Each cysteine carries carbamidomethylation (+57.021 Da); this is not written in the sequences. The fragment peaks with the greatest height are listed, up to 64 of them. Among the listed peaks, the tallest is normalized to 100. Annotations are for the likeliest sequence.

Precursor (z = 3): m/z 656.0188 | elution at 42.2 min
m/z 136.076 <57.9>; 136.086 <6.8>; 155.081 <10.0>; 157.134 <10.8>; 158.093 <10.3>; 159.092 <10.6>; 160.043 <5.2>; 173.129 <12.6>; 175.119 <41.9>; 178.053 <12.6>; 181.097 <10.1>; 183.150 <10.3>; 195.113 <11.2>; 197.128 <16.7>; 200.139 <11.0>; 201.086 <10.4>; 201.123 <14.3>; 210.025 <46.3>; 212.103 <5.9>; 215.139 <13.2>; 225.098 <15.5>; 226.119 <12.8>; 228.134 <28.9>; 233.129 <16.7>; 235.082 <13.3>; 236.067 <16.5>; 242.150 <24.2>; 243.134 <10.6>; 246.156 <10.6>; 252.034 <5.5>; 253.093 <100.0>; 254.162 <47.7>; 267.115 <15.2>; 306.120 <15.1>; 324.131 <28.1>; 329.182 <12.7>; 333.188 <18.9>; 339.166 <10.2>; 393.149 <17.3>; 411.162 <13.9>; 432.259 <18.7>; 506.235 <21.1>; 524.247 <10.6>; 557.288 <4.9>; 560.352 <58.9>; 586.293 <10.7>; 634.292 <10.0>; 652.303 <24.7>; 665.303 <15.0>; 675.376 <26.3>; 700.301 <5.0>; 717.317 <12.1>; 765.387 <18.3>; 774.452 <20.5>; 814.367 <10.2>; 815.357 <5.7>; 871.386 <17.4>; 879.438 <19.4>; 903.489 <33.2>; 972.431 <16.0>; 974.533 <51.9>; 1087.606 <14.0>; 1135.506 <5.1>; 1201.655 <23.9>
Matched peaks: 158.09 -> y(1)-NH3, 173.13 -> SI-CO internal, 175.12 -> y(1), 200.14 -> IN-CO internal, 201.09 -> AE internal, 201.12 -> SI internal, 225.10 -> a(2), 228.13 -> IN internal, 235.08 -> b(2)-H2O, 242.15 -> IQ internal, 253.09 -> b(2), 306.12 -> b(3)-H2O, 324.13 -> b(3), 329.18 -> y(6)-H2O²⁺, 333.19 -> y(3), 393.15 -> b(4)-H2O, 411.16 -> b(4), 432.26 -> y(4), 506.24 -> b(5)-H2O, 524.25 -> b(5), 560.35 -> y(5), 634.29 -> b(6)-H2O, 652.30 -> b(6), 675.38 -> y(6), 765.39 -> b(7), 774.45 -> y(7), 879.44 -> b(8), 903.49 -> y(8), 974.53 -> y(9), 1087.61 -> y(10), 1201.66 -> y(11)
First choice: DHASIQINIAEVDKVTGR
Estimated probability: 99%
Elemental formula: C83H140N26O29; Theoretical neutral mass: 1965.0280 Da; Error: +3.4 ppm; Intensity explained: 61%; Protein: Small ribosomal subunit protein eS21 (rps21, Q6AZJ9); Neutral mass: 1965.035 Da

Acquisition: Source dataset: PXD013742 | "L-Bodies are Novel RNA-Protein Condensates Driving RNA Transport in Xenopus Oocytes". The biological material was derived from Xenopus laevis. The sample: material: oocyte lysate, cross-linked, size-exclusion void-volume fractions; time: stage II oocyte. enzyme=trypsin. The mass spectrometer used for acquisition was Q Exactive.